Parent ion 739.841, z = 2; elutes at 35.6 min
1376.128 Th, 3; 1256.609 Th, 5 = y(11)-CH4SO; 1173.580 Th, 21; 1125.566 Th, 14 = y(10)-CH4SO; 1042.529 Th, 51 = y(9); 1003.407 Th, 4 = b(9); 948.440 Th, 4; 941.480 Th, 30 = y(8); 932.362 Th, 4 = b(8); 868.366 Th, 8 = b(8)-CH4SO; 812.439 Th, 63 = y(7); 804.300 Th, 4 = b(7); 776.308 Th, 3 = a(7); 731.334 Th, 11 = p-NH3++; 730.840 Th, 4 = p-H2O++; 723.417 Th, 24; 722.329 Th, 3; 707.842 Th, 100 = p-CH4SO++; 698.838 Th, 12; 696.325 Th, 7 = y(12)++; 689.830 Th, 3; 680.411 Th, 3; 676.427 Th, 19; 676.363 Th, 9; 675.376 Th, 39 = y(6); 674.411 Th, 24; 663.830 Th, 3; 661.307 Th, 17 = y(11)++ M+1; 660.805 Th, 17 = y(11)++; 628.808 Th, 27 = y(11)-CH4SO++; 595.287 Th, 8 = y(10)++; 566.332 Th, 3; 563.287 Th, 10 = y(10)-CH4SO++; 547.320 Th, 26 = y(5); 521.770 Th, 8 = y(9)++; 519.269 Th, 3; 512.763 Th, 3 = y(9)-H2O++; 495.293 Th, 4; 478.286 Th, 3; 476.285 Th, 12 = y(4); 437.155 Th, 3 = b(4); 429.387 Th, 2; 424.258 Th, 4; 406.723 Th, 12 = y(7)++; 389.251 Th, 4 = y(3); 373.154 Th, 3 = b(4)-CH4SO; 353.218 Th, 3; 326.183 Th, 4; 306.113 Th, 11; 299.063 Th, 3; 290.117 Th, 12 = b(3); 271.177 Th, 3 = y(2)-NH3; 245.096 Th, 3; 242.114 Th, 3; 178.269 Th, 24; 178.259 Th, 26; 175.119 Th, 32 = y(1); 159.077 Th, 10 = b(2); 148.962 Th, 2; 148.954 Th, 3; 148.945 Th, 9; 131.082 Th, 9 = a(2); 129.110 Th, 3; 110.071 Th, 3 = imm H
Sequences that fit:
1. SAMM[Oxidation]TEHQASTIR: moderate, 70%
2. SAM[Oxidation]MTEHQASTIR: very low, 25%
The fragments leave the site open.
From protein: Conjugal transfer protein B (trbB, Q2K2R0)
Protein positions: 126-138
Taxon: Rhizobium etli
Neutral mass: 1477.667 Da

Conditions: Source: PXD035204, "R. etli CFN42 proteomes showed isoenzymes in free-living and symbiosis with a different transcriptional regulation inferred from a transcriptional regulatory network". The origin of the sample is Rhizobium etli CFN 42. Recorded for this sample: strain: CFN42; material: free-living cells; setting: free-living culture; time: 6 h growth; medium: minimal medium with ammonium chloride and succinate. Proteins were cut into peptides with trypsin. Instrument = LTQ; fragmentation = HCD.